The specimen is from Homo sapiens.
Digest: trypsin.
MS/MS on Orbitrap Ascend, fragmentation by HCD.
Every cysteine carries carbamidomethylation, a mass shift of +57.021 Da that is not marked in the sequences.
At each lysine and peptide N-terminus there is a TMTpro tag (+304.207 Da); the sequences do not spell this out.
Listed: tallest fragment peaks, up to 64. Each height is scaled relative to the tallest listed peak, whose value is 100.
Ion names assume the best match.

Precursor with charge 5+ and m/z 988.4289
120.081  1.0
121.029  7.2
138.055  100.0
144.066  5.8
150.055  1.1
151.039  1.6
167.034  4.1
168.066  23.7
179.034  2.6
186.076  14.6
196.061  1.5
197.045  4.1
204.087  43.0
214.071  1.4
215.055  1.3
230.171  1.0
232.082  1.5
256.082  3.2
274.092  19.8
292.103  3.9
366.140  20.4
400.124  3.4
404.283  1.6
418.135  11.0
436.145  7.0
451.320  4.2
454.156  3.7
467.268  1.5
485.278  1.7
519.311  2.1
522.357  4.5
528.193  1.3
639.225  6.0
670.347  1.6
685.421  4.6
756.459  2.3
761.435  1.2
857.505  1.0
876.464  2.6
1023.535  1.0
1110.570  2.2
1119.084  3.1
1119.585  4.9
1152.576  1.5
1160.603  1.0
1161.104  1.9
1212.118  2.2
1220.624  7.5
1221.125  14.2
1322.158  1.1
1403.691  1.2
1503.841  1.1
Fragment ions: Imm-F at 120.081, HexNAc fragment oxonium at 138.055, HexNAc fragment oxonium at 144.066, HexNAc-2H2O oxonium at 168.066, HexNAc-H2O oxonium at 186.076, HexNAc oxonium at 204.087, NeuAc-H2O oxonium at 274.092, NeuAc oxonium at 292.103, HexHexNAc oxonium at 366.140, b1 at 404.283, y1 at 451.320, b2 at 519.311, y2 at 522.357, Hex2HexNAc oxonium at 528.193, y3 at 685.421, y4 at 756.459, b4 at 761.435, y5 at 857.505, b5 at 876.464, b6 at 1023.535, Y0++ at 1119.084, Y0++ 13C at 1119.585, b7 at 1152.576, Y1++ at 1220.624, Y1++ 13C at 1221.125, Y2++ at 1322.158
Call: VDLEDFEN(+2698.95)NTAYAK as its M+2 isotope
Assignment confidence: highly likely, 90%
Molecular formula: C190[13C]14H321N27[15N]4O107 | Calculated mass: 4935.0981 Da | Intensity explained: 79% | Backbone bonds with an ion: 11 of 13 | Protein match: Microfibril-associated glycoprotein 4 (MFAP4, P55083) | Taxon: Homo sapiens | Residues the ladder does not order: L3-E4